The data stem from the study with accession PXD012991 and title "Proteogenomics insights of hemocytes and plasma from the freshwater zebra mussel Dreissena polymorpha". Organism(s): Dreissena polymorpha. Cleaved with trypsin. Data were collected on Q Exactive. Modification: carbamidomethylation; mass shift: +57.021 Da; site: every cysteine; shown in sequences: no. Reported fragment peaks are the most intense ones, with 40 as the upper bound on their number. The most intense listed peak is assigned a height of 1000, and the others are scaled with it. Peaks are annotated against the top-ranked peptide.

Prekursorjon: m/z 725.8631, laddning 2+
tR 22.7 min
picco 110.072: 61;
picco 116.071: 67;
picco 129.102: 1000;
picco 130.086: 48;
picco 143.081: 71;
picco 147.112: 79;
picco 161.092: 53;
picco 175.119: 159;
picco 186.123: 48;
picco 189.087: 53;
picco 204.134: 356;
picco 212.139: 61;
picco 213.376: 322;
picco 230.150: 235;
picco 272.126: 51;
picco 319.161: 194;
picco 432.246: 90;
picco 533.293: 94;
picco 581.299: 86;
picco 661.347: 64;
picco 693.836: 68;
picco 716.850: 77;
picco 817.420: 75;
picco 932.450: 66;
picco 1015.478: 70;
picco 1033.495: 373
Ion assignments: 129.10 (y1-H2O), 1033.50 (y9), 204.13 (y2), 230.15 (int TK), 319.16 (y3), 533.29 (y5), 432.25 (y4), 581.30 (y10 2+), 147.11 (y1), 716.85 (parent-H2O 2+), 817.42 (y7), 1015.48 (y9-H2O), 932.45 (y8), 212.14 (int TK-H2O), 110.07 (immonium H), 161.09 (a2), 189.09 (b2), 272.13 (b3-H2O), 130.09 (y1-NH3), 186.12 (y2-H2O)
Best hit: STTKTDFHTLDGK, 99%
PTMs: none | Theoretical neutral mass: 1449.7100 Da | Observed mass: 1449.712 Da